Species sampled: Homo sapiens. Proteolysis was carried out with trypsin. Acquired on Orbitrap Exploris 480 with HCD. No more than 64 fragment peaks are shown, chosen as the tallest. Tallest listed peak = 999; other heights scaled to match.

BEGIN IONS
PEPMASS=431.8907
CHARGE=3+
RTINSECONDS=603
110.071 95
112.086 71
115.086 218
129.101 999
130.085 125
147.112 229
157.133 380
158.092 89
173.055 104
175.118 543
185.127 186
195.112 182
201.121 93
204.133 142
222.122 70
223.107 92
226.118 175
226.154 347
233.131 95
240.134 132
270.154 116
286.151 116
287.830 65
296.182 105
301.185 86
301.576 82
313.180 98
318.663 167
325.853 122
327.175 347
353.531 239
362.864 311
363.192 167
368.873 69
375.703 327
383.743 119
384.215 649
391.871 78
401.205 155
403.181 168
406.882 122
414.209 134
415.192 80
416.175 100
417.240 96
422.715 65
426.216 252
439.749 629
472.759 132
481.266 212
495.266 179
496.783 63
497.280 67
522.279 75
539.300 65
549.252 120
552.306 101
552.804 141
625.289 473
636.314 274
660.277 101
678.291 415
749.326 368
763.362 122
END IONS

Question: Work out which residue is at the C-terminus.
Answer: Glycine, symbol G.

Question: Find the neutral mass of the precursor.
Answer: The calculation (m/z − 1.00728) × 3 returns 1292.650 Da.

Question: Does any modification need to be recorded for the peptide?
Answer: No, there is none to report.

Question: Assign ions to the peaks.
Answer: y4 at 416.18; b4 at 539.30; b4 2+ at 270.15; b5 2+ at 327.18; b6 2+ at 375.70; b7 2+ at 439.75; b9 2+ at 552.31; y2-H2O at 173.06; b2-NH3 at 296.18; b4-NH3 at 522.28; b5-NH3 at 636.31; b5-NH3 2+ at 318.66; p-NH3 3+ at 426.22; R-NH3 immonium at 112.09

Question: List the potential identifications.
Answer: RRPENPKPQDG
Reliability: 99%

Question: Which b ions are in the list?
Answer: b4, b5, b6, b7 and b9.